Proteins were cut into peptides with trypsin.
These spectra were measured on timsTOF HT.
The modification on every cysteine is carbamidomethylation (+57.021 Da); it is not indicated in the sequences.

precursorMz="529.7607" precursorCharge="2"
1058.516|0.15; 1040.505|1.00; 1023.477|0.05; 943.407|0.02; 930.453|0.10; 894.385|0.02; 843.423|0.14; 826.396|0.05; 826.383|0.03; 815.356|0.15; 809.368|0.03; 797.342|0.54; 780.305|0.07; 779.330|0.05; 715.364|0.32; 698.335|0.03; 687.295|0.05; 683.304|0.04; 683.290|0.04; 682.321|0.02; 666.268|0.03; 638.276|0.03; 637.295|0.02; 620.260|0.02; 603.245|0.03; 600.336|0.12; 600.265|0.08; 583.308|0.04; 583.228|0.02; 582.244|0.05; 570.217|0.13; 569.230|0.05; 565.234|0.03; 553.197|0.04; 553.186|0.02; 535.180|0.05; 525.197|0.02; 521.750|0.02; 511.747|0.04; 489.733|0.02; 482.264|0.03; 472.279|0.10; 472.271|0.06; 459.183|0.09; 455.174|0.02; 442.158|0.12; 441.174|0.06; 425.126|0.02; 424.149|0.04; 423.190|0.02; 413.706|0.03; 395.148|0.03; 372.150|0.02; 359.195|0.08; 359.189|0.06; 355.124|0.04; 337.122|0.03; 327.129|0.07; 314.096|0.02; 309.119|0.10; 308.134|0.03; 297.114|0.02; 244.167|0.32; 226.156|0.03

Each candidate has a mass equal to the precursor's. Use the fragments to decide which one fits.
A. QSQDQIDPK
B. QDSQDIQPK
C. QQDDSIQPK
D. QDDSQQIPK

Selected: A, QSQDQIDPK.

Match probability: 99%
Ions assigned: 244.17 is y2 | 359.20 is y3 | 472.28 is y4 | 600.34 is y5 | 715.36 is y6 | 843.42 is y7 | 930.45 is y8 | 459.18 is b4 | 815.36 is b7 | 226.16 is y2-18 | 583.31 is y5-17 | 698.34 is y6-17 | 826.40 is y7-17 | 413.71 is y7-17(2+) | 327.13 is b3-17 | 441.17 is b4-18 | 442.16 is b4-17 | 569.23 is b5-18 | 570.22 is b5-17 | 682.32 is b6-18 | 683.30 is b6-17 | 797.34 is b7-18 | 1058.52 is precursor | 372.15 is internal QDQ